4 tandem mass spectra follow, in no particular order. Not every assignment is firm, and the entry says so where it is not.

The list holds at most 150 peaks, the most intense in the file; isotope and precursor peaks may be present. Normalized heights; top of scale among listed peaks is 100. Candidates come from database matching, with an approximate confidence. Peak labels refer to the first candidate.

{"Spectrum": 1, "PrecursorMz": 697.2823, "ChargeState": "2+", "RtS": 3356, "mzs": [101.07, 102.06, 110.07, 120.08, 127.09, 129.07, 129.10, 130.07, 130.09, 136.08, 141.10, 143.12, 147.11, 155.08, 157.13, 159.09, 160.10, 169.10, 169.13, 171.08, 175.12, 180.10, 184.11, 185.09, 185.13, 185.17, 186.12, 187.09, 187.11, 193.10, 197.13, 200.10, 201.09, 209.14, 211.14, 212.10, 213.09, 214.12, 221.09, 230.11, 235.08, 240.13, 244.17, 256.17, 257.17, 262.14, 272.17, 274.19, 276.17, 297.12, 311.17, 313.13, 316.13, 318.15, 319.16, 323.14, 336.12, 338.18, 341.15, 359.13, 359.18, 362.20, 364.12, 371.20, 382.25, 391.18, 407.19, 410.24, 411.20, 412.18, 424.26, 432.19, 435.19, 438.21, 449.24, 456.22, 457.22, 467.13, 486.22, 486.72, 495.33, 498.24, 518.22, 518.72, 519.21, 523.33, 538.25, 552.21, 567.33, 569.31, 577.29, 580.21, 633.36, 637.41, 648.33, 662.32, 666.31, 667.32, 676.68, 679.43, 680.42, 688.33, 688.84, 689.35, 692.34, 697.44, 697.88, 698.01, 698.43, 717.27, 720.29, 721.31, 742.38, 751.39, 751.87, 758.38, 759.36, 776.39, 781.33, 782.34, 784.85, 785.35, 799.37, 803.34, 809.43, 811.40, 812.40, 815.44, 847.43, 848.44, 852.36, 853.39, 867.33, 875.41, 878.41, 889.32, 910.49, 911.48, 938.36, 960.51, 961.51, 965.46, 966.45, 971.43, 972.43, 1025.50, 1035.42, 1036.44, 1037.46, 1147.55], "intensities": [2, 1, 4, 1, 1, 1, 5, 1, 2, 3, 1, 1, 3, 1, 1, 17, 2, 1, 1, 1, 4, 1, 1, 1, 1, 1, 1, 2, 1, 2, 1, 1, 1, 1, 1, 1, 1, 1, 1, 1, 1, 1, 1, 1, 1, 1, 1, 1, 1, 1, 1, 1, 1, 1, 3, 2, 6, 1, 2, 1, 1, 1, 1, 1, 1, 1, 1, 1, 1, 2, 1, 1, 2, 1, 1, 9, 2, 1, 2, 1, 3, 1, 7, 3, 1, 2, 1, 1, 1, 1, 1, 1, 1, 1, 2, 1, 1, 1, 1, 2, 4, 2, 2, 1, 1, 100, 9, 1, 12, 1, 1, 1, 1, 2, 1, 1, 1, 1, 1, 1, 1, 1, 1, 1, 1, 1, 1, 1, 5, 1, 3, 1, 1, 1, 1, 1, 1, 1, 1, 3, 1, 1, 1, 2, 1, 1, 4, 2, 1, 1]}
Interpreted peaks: 147.11 [y1 +K], 262.14 [y2 +D], 319.16 [y3 +G], 456.22 [y4 +H], 569.31 [y5 +I], 720.29 [y6 +C[+47.9847]], 867.33 [y7 +M[+15.9949]], 938.36 [y8 +A], 1035.42 [y9 +P], 518.22 [y9²⁺], 359.13 [b3 +DGW], 129.10 [y1-H2O], 130.09 [y1-NH3], 438.21 [y4-H2O], 971.43 [y9-CH4SO], 486.22 [y9-CH4SO²⁺], 316.13 [internal PAM[+15.9949]], 467.13 [internal PAM[+15.9949]C[+47.9847]], 580.21 [internal PAM[+15.9949]C[+47.9847]I], 717.27 [internal PAM[+15.9949]C[+47.9847]IH], 110.07 [imm(H)], 159.09 [imm(W)], 160.10 [imm(W)+i], 457.22 [y4+i], 486.72 [y9-CH4SO²⁺+i], 518.72 [y9²⁺+i], 519.21 [y9²⁺+2i], 972.43 [y9-CH4SO+i]
Top hit: DGWPAM[+15.9949]C[+47.9847]IHGDK, 90%
Mods: oxidation on M6 and trioxidation on C7 | Formula: C57H84N16O21S2 | Calculated monoisotopic mass: 1392.5438 Da | Bonds covered: 9 of 11

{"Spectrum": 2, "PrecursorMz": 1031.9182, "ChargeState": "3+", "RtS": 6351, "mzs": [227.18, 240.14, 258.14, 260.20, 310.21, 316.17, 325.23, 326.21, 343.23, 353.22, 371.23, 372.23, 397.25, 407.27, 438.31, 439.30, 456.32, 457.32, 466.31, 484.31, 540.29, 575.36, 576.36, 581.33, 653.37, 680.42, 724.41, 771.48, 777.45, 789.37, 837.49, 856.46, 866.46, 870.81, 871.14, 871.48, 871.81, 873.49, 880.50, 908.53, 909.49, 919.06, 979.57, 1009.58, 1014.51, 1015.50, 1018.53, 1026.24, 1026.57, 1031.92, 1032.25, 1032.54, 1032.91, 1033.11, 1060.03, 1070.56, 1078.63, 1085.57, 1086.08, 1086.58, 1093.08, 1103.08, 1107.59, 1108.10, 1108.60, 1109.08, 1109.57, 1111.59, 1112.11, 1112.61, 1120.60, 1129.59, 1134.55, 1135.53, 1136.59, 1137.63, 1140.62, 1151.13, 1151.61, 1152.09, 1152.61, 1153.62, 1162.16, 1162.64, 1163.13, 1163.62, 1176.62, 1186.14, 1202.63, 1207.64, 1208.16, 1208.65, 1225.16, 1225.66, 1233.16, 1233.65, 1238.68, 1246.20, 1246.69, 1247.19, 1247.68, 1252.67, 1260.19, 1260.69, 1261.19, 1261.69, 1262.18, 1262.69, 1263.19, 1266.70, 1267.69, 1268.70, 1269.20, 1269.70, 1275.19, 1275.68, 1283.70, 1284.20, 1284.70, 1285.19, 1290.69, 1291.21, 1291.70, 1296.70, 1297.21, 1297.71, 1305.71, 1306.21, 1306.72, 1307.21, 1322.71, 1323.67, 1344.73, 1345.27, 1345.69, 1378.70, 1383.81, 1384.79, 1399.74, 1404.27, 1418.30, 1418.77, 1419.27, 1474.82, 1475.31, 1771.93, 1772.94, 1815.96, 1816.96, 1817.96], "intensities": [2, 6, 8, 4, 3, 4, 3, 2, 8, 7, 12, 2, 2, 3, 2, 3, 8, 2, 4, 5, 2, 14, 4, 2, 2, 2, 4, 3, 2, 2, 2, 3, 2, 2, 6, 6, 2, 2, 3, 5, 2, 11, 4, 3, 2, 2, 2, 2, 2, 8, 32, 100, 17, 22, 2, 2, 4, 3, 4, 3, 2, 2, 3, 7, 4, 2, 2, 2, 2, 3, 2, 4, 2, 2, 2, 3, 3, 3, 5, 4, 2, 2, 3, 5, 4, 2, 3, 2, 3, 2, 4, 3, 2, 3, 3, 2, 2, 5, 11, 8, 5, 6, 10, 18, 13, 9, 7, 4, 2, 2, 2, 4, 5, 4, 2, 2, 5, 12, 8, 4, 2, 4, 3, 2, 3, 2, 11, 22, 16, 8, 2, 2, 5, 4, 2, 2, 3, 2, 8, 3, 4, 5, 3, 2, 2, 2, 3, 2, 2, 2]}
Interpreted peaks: 260.20 [y2 +LK], 407.27 [y3 +F], 575.36 [y5 +PA], 771.48 [y7 +PV], 1815.96 [y17], 1107.59 [y21²⁺], 1207.64 [y23²⁺ +LS], 1305.71 [y25²⁺ +PV], 258.14 [b3 +LGS], 371.23 [b4 +L], 484.31 [b5 +L], 680.42 [b7 +PV], 1078.63 [b11], 1296.70 [y25-H2O²⁺], 240.14 [b3-H2O], 353.22 [b4-H2O], 466.31 [b5-H2O], 343.23 [a4], 1026.24 [precursor-NH3³⁺], 310.21 [internal LPV], 316.17 [internal PAF], 397.25 [internal PVLS], 372.23 [b4+i], 576.36 [y5+i], 1108.10 [y21²⁺+i], 1108.60 [y21²⁺+2i], 1297.21 [y25-H2O²⁺+i], 1297.71 [y25-H2O²⁺+2i], 1306.21 [y25²⁺+i], 1306.72 [y25²⁺+2i], 1307.21 [y25²⁺+3i], 1816.96 [y17+i], 1817.96 [y17+2i]
Top hit: LGSLLPVLSPTSLPSPLPATLETPVPAFLK with a potassium ion in place of a proton (+37.956 Da); the site is not settled, 40%

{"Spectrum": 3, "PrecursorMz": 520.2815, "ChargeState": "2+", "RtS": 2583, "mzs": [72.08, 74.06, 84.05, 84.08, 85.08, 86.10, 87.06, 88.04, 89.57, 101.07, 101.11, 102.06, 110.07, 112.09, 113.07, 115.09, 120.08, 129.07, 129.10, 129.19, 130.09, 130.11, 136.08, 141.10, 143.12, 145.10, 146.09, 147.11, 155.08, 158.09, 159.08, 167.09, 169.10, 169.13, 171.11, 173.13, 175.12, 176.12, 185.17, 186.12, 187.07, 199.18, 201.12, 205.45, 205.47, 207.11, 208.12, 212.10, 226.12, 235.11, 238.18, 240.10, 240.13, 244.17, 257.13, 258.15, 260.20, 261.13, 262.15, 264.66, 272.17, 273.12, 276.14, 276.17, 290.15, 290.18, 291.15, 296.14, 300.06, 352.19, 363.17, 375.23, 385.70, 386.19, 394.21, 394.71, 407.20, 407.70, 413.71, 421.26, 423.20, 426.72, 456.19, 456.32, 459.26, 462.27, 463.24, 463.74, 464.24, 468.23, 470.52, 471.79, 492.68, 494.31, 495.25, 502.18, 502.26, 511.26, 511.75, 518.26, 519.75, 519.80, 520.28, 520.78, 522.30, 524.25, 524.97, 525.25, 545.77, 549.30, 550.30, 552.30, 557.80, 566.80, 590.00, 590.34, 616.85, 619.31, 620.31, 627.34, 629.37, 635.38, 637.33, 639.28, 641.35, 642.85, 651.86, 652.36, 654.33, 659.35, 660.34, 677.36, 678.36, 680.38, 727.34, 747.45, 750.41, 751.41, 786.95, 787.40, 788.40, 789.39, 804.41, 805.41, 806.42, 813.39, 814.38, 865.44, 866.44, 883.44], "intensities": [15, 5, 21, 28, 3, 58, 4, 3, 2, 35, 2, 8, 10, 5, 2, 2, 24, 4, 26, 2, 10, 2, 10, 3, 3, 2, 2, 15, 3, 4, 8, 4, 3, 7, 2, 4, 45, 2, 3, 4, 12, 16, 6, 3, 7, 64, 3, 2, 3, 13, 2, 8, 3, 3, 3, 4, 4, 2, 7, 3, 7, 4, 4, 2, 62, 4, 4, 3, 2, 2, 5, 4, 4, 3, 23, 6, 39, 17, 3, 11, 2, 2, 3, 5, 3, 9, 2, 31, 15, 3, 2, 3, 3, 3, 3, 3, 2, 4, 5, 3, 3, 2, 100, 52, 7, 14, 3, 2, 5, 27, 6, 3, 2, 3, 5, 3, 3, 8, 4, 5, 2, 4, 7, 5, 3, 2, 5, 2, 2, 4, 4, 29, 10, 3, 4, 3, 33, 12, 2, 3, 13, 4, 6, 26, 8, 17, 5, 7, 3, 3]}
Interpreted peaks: -
Top hit: no confident match

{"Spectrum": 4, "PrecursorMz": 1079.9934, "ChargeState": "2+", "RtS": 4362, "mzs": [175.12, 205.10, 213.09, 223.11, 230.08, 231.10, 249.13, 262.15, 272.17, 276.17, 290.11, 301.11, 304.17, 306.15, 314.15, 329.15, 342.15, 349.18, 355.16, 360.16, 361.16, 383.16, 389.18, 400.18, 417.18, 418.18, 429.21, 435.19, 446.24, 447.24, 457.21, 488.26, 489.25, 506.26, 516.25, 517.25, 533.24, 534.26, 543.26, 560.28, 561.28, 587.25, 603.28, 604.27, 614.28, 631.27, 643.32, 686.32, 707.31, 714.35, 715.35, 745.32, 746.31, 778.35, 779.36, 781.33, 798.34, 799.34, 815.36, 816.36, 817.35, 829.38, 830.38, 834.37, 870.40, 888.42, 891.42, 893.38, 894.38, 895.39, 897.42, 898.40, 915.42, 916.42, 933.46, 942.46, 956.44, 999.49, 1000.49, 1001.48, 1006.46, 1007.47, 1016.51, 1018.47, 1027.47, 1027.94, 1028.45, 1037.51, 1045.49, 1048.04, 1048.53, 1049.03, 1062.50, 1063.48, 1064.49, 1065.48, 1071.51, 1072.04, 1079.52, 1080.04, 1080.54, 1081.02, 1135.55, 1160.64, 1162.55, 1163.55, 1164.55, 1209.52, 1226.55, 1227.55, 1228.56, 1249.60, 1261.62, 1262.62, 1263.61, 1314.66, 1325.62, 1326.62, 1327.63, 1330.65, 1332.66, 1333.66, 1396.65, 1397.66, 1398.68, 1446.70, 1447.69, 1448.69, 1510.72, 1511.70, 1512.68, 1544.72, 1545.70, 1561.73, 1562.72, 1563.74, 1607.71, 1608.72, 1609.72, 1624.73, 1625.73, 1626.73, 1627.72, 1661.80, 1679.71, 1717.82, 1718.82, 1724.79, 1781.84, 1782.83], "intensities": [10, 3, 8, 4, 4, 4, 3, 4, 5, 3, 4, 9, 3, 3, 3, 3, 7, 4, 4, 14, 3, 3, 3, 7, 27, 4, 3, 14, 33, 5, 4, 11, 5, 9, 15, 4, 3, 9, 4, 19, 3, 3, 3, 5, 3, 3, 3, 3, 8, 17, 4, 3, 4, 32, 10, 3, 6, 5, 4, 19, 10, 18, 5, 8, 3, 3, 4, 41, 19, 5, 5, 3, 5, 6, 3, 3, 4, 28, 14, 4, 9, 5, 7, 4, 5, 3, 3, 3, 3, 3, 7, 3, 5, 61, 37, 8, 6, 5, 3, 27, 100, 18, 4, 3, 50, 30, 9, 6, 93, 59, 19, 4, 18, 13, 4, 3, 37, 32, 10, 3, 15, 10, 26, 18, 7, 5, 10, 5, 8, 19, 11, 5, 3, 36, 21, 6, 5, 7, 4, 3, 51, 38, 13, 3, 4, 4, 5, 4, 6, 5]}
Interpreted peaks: 175.12 [y1 +R], 262.15 [y2 +S], 349.18 [y3 +S], 446.24 [y4 +P], 560.28 [y5 +N], 707.31 [y6 +M[+15.9949]], 778.35 [y7 +A], 893.38 [y8 +D], 1006.46 [y9 +I], 1063.48 [y10 +G], 1226.55 [y11 +Y], 1325.62 [y12 +V], 1396.65 [y13 +A], 1511.70 [y14 +N[+0.9840]], 1625.73 [y15 +N], 1724.79 [y16 +V], 1781.84 [y17 +G], 891.42 [y17²⁺], 231.10 [b2 +ET], 435.19 [b4 +FG], 534.26 [b5 +V], 834.37 [b8 +NN[+0.9840]A], 429.21 [y4-NH3], 543.26 [y5-NH3], 643.32 [y6-CH4SO], 714.35 [y7-CH4SO], 829.38 [y8-CH4SO], 942.46 [y9-CH4SO], 999.49 [y10-CH4SO], 1162.55 [y11-CH4SO], 1209.52 [y11-NH3], 1261.62 [y12-CH4SO], 1332.66 [y13-CH4SO], 1447.69 [y14-CH4SO], 1561.73 [y15-CH4SO], 1607.71 [y15-H2O], 1717.82 [y17-CH4SO], 956.44 [y18-NH3²⁺], 213.09 [b2-H2O], 360.16 [b3-H2O], 417.18 [b4-H2O], 516.25 [b5-H2O], 631.27 [b6-NH3], 745.32 [b7-H2O], 746.31 [b7-NH3], 816.36 [b8-H2O], 915.42 [b9-H2O], 506.26 [a5], 205.10 [internal FG], 230.08 [internal NN[+0.9840]], 249.13 [internal TF], 301.11 [internal NN[+0.9840]A], 304.17 [internal FGV], 306.15 [internal TFG], 329.15 [internal VNN[+0.9840]], 400.18 [internal VNN[+0.9840]A], 361.16 [b3-H2O+i], 418.18 [b4-H2O+i], 447.24 [y4+i], 517.25 [b5-H2O+i], 561.28 [y5+i], 779.36 [y7+i], 830.38 [y8-CH4SO+i], 894.38 [y8+i], 1000.49 [y10-CH4SO+i], 1001.48 [y10-CH4SO+2i], 1007.47 [y9+i], 1064.49 [y10+i], 1065.48 [y10+2i], 1163.55 [y11-CH4SO+i], 1164.55 [y11-CH4SO+2i], 1227.55 [y11+i], 1228.56 [y11+2i], 1262.62 [y12-CH4SO+i], 1263.61 [y12-CH4SO+2i], 1326.62 [y12+i], 1327.63 [y12+2i], 1333.66 [y13-CH4SO+i], 1397.66 [y13+i], 1448.69 [y14-CH4SO+i], 1608.72 [y15-H2O+i], 1609.72 [y15-H2O+2i], 1626.73 [y15+i], 1718.82 [y17-CH4SO+i], 1782.83 [y17+i]
Top hit: ETFGVNN[+0.9840]AVYGIDAM[+15.9949]NPSSR, 80% / ETFGVN[+0.9840]NAVYGIDAM[+15.9949]NPSSR, 20%
Same sequence; the site is what is uncertain.

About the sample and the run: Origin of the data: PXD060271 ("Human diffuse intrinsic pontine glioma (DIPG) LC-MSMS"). The specimen is from Homo sapiens. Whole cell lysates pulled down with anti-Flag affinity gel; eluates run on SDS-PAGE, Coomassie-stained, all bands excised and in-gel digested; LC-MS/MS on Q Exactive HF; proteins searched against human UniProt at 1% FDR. The enzyme used for digestion was trypsin. Instrument: Q Exactive HF (fragmentation by HCD).